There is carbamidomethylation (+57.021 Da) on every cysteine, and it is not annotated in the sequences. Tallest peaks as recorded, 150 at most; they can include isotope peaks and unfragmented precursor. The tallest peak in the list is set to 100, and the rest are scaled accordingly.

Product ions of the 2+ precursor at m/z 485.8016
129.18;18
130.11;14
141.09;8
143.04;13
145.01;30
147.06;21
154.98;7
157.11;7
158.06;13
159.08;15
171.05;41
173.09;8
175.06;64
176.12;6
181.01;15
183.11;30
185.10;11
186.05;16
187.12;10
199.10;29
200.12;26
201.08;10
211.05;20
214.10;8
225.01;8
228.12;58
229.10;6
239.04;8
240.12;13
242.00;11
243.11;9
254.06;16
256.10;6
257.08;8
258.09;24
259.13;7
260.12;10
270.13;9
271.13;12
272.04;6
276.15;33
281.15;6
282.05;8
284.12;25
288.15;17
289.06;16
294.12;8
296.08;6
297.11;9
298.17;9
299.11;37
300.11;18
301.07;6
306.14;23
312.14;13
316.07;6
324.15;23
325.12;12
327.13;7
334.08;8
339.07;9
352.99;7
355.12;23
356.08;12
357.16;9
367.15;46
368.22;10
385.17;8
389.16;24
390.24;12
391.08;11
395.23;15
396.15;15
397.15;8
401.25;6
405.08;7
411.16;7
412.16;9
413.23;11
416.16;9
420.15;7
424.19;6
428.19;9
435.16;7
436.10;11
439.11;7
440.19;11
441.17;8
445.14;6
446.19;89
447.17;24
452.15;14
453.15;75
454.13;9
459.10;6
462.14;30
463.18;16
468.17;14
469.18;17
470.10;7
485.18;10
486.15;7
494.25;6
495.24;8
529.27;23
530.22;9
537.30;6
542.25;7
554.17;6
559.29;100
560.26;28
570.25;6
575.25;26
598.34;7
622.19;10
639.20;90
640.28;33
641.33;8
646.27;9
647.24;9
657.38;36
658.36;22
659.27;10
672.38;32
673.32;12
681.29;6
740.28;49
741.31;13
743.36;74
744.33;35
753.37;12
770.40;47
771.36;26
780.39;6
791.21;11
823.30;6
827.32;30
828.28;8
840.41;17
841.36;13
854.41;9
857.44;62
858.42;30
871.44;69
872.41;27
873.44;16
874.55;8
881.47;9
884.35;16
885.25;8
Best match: INALLGLEK
Match probability: 0.99
Alternatives: -
Elemental formula: C44H79N11O13
Calculated mass: 969.5859 Da
Precursor mass error: +2.8 ppm
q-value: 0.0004
From protein: ORC1/DEAH AAA+ ATPase domain-containing protein (Tery_1785, Q114N0)
Residues whose order the peaks leave open: none
Interpreted peaks: 147.06 is y1 +K, 276.15 is y2 +E, 389.16 is y3 +L, 446.19 is y4 +G, 559.29 is y5 +L, 672.38 is y6 +L, 743.36 is y7 +A, 857.44 is y8 +N, 228.12 is b2 +IN, 299.11 is b3 +A, 412.16 is b4 +L, 258.09 is y2-18, 542.25 is y5-17, 211.05 is b2-17, 281.15 is b3-18, 282.05 is b3-17, 271.13 is a3, 447.17 is y4 13C, 560.26 is y5 13C, 673.32 is y6 13C, 744.33 is y7 13C, 858.42 is y8 13C

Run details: Derived from Trichodesmium erythraeum IMS101. enzyme=trypsin. Instrument | Orbitrap Fusion. Fragment tolerance: 0.5 m/z.